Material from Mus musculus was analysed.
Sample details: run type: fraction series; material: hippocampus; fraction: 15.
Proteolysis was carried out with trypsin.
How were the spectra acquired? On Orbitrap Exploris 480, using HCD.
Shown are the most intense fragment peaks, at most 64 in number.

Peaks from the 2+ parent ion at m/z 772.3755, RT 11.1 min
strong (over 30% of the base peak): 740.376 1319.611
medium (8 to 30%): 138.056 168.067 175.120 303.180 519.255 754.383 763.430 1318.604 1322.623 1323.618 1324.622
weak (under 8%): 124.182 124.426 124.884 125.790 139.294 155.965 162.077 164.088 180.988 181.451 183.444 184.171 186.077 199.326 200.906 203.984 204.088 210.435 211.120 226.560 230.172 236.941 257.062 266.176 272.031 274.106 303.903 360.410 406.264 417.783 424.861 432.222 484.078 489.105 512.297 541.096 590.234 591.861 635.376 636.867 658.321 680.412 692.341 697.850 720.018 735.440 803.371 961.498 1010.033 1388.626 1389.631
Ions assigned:
y(1)+	175.120
y(2)+	303.180
b(1)+	406.264
y(3)+	432.222
y(4)+	519.255
b(3)+	635.376
a(4)+	735.440
precursor-CH4SO++	740.376
b(4)+	763.430
b(6)-CH4SO+	961.498
Matches:
1. (tmtpro)-TQTQM(ox)DSEQR [90%]
Calculated mass: 1542.7269 Da | Mass error: +6.2 ppm | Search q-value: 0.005 | Organism: Mus musculus | Order taken from the database: Q2-T3, M5-D6